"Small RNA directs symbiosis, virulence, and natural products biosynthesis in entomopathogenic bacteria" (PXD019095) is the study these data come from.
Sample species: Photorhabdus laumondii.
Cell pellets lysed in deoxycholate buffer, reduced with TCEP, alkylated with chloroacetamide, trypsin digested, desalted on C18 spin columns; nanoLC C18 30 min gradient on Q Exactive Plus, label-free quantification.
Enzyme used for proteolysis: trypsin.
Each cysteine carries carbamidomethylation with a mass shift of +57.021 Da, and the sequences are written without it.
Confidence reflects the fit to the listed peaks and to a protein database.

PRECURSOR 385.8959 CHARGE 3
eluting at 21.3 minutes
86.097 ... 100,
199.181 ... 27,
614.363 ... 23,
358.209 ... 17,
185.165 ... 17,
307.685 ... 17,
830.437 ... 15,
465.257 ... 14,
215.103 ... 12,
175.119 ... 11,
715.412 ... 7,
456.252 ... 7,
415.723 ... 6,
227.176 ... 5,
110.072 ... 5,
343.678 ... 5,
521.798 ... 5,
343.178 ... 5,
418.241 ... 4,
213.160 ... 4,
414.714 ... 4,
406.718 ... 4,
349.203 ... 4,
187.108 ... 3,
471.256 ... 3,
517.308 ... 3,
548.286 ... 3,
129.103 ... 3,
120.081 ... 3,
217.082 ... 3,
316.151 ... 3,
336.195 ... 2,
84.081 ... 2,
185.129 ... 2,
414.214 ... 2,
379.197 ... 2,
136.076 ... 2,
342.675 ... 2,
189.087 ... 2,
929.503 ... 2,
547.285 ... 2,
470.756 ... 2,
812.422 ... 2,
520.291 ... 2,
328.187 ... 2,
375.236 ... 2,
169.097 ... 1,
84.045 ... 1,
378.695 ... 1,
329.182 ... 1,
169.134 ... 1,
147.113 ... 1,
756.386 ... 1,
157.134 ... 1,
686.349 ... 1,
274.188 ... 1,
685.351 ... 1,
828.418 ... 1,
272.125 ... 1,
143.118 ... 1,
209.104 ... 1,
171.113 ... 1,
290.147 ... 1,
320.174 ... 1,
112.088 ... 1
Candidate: [+42.0106]-IAVDTNIVLR
Confidence: 60%
Explained peaks:
mz,ion
86.10,imm. L/I
112.09,imm. R-NH3
175.12,y1
316.15,internal VDT
329.18,internal TNI
456.25,y8-H2O 2+
465.26,y8 2+